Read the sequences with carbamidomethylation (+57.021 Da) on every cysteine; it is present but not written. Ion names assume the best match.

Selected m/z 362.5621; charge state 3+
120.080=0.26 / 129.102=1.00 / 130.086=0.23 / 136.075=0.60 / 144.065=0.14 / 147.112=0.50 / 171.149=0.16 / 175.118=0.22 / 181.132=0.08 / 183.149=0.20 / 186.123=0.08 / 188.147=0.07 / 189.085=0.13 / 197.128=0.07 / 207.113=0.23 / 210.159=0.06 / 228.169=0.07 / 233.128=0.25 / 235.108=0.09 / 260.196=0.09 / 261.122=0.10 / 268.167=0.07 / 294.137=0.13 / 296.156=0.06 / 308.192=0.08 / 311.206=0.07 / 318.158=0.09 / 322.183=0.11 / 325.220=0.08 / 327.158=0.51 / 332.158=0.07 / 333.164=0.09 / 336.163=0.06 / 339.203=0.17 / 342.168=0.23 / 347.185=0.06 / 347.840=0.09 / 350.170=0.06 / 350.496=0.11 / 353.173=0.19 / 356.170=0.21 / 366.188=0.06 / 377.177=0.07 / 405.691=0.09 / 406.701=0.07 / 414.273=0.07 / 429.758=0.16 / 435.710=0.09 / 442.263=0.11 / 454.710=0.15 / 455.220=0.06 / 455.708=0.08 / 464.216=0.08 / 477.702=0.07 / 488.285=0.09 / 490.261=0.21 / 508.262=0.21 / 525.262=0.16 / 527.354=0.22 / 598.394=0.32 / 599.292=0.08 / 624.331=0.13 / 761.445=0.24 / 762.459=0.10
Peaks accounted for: 147.112 [y1] | 260.196 [y2] | 414.273 [y4] | 527.354 [y5] | 598.394 [y6] | 761.445 [y7] | 429.758 [y8 2+] | 228.169 [b2] | 325.220 [b3] | 488.285 [b4] | 129.102 [y1-H2O] | 130.086 [y1-NH3] | 210.159 [b2-H2O] | 308.192 [b3-NH3] | 268.167 [int ALT(-18.01)] | 332.158 [int PYA] | 339.203 [int ALT(-18.01)A] | 136.075 [imm Y]
Peptide matches:
* KVPYALT(-18.01)AIK (confidence 85%)
* something else (confidence 15%)
PTMs: dehydration on T7
Calculated monoisotopic mass: 1084.6645 Da
Explained intensity: 41%
Bonds covered: 7 of 9
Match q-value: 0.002
Protein match: Small ribosomal subunit protein uS13 (rps-18, O18240)
Measured neutral mass: 1084.664 Da
Residues the ladder does not order: K1-V2, T7-A8

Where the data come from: Sample from Caenorhabditis elegans. The sample: material: embryos; treatment: heat stress (26 °C); extract: GFP-Trap immunoprecipitation. The proteins underwent trypsin digestion. MS instrument: Orbitrap Exploris 480 | fragmentation: HCD.